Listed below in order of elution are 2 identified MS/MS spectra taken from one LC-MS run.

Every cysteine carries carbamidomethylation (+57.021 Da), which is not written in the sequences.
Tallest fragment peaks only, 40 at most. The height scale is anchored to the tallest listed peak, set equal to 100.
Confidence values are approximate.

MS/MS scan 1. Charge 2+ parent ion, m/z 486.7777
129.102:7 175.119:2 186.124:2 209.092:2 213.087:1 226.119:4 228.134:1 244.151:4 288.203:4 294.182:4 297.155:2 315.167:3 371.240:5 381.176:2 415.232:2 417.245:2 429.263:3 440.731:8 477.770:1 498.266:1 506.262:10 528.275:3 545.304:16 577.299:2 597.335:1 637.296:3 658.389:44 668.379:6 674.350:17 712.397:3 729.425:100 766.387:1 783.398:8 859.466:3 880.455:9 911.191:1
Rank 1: DKALQELR
Match confidence: 99%
Theoretical neutral mass: 971.5400 Da
Backbone bonds with an ion: 7 of 7
Protein: Alpha-hemoglobin-stabilizing protein (AHSP, Q9NZD4)
Species: Homo sapiens
Residues the ladder does not order: none
Peak assignments: 729.425 (y6); 658.389 (y5); 545.304 (y4); 288.203 (y2); 226.119 (b2-H2O); 429.263 (y7^2+); 712.397 (y6-NH3); 315.167 (b3); 528.275 (y4-NH3); 417.245 (y3); 297.155 (b3-H2O); 175.119 (y1); 477.770 (precursor-H2O^2+)
Likely co-fragmented peptide: IGKPAPDFK, 2+, precursor 486.78. Ions: 294.182 (y2); 506.262 (y4); 577.299 (y5); 674.350 (y6); 859.466 (y8)

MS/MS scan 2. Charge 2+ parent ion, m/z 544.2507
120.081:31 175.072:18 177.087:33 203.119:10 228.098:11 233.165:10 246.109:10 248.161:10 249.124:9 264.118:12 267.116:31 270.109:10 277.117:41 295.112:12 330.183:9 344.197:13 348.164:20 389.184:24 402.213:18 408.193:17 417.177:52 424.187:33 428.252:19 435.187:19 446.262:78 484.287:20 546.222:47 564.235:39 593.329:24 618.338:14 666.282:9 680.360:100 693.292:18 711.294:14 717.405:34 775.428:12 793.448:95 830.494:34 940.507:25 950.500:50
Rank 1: ESAFEFLSSA
Match confidence: 95%
Theoretical neutral mass: 1086.4870 Da
Backbone bonds with an ion: 5 of 9
Protein: Malate dehydrogenase, cytoplasmic (MDH1, P40925)
Species: Homo sapiens
Residues the ladder does not order: E1-F4, S9-A10
Peak assignments: 417.177 (b4-H2O); 546.222 (b5-H2O); 564.235 (b5); 177.087 (y2); 424.187 (internal-FEF); 120.081 (immonium F); 435.187 (b4); 693.292 (b6-H2O); 711.294 (b6); 264.118 (y3); 270.109 (b3-H2O); 246.109 (y3-H2O)
Likely co-fragmented peptide: M(ox)FLSFPTTK, 2+, precursor 544.28. Ions: 248.161 (y2); 295.112 (b2); 408.193 (b3); 446.262 (y4); 593.329 (y5); 680.360 (y6); 793.448 (y7)

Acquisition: Sample organism: Homo sapiens. The sample: material: synovial tissue biopsy; clinical group: rheumatoid arthritis, myeloid pathotype; treatment: none (treatment-naive); extract: total proteome. Proteins were digested with trypsin. Acquired on Q Exactive.